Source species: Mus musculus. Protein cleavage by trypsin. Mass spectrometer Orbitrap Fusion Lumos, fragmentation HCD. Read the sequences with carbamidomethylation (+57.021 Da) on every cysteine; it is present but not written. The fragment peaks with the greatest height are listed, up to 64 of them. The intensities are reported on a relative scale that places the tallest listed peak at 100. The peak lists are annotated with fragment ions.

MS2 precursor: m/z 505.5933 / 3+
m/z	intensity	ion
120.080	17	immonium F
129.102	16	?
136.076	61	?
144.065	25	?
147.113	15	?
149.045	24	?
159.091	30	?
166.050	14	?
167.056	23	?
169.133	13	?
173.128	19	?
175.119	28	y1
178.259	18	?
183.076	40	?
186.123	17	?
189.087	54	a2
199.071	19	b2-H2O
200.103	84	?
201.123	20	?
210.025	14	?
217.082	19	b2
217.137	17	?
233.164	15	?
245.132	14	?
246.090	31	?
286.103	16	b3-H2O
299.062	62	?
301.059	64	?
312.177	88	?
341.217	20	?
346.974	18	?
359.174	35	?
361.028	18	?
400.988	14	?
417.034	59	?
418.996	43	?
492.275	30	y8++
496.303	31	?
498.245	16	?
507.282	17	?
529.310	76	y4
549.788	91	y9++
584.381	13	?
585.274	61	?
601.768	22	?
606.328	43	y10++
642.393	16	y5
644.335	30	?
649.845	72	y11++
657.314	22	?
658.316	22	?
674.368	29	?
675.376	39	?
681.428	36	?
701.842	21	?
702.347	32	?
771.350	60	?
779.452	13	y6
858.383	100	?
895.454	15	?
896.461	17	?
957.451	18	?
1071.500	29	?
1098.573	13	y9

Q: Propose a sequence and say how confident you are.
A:
1. DTSLN[Deamidated]GFHIPKER: 0.90

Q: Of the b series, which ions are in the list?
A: b2.

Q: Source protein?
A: Cytochrome P450 1A2 (Cyp1a2, P00186), residues 391 to 403.

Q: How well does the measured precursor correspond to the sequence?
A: Against the calculated m/z of 505.5914, the error is +3.7 ppm.